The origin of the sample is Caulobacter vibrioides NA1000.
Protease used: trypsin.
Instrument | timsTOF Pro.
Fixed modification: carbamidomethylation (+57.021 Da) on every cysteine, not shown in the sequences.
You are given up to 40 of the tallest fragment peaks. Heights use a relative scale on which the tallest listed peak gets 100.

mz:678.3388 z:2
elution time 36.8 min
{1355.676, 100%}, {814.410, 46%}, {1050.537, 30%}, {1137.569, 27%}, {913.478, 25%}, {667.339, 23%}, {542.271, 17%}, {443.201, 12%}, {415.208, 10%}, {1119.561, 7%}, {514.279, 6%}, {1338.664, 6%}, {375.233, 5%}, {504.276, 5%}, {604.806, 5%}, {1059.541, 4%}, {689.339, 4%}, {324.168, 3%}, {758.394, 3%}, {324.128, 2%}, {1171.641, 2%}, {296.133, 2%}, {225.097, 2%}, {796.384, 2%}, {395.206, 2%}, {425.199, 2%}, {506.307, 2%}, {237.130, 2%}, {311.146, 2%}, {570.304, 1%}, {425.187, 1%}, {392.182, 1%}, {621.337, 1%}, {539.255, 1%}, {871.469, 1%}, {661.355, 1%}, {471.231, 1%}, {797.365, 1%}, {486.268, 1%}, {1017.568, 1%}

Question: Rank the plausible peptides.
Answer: FASHVFYEVTR (0.99)

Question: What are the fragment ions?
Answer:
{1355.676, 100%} precursor, {814.410, 46%} y6, {1050.537, 30%} y8, {1137.569, 27%} y9, {913.478, 25%} y7, {667.339, 23%} y5, {542.271, 17%} b5, {443.201, 12%} b4, {415.208, 10%} a4, {1119.561, 7%} y9-H2O, {514.279, 6%} a5, {1338.664, 6%} unknown, {375.233, 5%} y3, {504.276, 5%} y4, {604.806, 5%} y10++, {1059.541, 4%} unknown, {689.339, 4%} b6, {324.168, 3%} internal-SHV, {758.394, 3%} unknown, {324.128, 2%} unknown, {1171.641, 2%} unknown, {296.133, 2%} internal-ASH, {225.097, 2%} internal-SH, {796.384, 2%} unknown, {395.206, 2%} internal-ASHV, {425.199, 2%} unknown, {506.307, 2%} unknown, {237.130, 2%} unknown, {311.146, 2%} unknown, {570.304, 1%} unknown, {425.187, 1%} unknown, {392.182, 1%} internal-YEV, {621.337, 1%} unknown, {539.255, 1%} unknown, {871.469, 1%} unknown, {661.355, 1%} unknown, {471.231, 1%} internal-SHVF, {797.365, 1%} unknown, {486.268, 1%} y4-H2O, {1017.568, 1%} unknown

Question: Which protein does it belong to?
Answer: 4-hydroxy-2-oxoglutarate aldolase/2-dehydro-3-deoxyphosphogluconate aldolase (CCNA_01562, A0A0H3C6Y5), residues 52 to 62.

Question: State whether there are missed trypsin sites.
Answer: There are none.

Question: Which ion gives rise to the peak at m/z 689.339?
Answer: It is b6 at m/z 689.339: the first 6 residues (FASHVF), charge 1+.